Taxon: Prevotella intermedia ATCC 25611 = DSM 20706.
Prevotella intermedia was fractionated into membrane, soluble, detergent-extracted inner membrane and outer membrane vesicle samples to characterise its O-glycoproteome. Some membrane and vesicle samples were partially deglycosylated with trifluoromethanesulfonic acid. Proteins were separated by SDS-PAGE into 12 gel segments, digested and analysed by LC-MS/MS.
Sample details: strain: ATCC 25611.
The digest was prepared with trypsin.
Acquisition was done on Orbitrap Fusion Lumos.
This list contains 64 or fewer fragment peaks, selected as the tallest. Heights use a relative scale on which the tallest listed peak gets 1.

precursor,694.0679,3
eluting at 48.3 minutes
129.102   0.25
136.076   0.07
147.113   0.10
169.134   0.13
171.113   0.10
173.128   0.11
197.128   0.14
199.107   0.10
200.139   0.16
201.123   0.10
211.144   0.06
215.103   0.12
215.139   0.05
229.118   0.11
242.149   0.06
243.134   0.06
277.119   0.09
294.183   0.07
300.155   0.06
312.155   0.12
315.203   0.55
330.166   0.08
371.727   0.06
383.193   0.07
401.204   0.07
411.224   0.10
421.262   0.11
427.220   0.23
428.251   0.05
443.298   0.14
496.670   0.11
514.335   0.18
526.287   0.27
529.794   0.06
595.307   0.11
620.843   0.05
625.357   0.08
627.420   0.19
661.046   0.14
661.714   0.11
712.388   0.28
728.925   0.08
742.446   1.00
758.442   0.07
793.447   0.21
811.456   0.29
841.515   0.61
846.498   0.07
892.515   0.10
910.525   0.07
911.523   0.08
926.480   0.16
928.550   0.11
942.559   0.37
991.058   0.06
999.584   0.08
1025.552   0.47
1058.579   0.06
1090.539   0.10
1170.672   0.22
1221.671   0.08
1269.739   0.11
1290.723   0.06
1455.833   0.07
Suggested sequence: VPTLDVSVVDLTVN[Deamidated]LAKPAK [99%]
PTMs: deamidation on N14 | Formula: C94H162N22O30 | Calculated mass: 2079.1827 Da | Precursor error: -0.4 ppm | Intensity explained: 80% | Backbone bonds with an ion: 16 of 19 | Stretches of unproven order: T3-D5, P18-A19
Fragment ions:
129.102: y(1)-18
147.113: y(1)
169.134: a(2)
171.113: internal-PT-28
197.128: b(2)
199.107: internal-PT
200.139: y(2)-18
201.123: y(2)-17
215.103: internal-DV
215.139: internal-TL
229.118: internal-LD
300.155: internal-N[Deamidated]LA
312.155: internal-TLD-18
315.203: y(3)
330.166: internal-TLD
371.727: y(7)(2+)
401.204: internal-DVSV
421.262: y(8)(2+)
427.220: internal-PTLD
428.251: internal-N[Deamidated]LAK
443.298: y(4)
514.335: y(5)
526.287: b(5)
625.357: b(6)
627.420: y(6)
661.046: y(19)(3+)
712.388: b(7)
742.446: y(7)
793.447: b(8)-18
811.456: b(8)
841.515: y(8)
892.515: b(9)-18
910.525: b(9)
911.523: b(9) M+1
942.559: y(9)
991.058: y(19)(2+)
1025.552: b(10)
1170.672: y(11)
1221.671: b(12)-18
1269.739: y(12)
1455.833: y(14)